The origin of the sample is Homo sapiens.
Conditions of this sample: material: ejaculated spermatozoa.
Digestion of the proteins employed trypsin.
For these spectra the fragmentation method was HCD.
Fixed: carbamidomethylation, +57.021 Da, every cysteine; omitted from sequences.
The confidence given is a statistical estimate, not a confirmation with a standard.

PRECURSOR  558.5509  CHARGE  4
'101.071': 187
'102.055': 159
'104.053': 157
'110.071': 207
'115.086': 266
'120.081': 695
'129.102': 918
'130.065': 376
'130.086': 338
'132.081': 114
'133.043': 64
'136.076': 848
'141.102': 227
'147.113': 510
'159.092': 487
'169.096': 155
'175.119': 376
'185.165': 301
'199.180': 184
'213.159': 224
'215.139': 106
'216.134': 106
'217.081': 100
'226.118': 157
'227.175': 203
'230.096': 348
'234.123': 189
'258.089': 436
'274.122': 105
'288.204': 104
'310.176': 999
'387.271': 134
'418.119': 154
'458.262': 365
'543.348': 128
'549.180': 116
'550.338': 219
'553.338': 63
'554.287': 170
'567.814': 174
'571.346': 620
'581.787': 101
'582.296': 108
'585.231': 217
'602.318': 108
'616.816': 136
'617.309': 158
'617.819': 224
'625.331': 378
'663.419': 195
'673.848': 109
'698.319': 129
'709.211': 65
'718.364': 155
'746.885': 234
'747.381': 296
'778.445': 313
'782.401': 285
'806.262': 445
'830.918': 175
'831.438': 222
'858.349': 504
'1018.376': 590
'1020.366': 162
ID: KSELLPAGWN(deam)NNKDLYVLR [80%]; or KSELLPAGWNN(deam)NKDLYVLR [10%]; or KSELLPAGWNNN(deam)KDLYVLR [5%]
Source protein: Proteasome inhibitor PI31 subunit (PSMF1, Q92530)
Species: Homo sapiens
Peak annotations for the first candidate:
102.055	imm. E
136.076	imm. Y
159.092	imm. W
175.119	y1+
216.134	b2+
226.118	int PAG
288.204	y2+
387.271	y3+
458.262	b4+
543.348	a5+
550.338	y4+
553.338	b5-H2O+
554.287	y14+++
567.814	y9++
571.346	b5+
616.816	y10-NH3++
625.331	y10++
663.419	y5+
718.364	y11++
746.885	y12++
747.381	y12++ iso1
778.445	y6+
782.401	y13++
830.918	y14++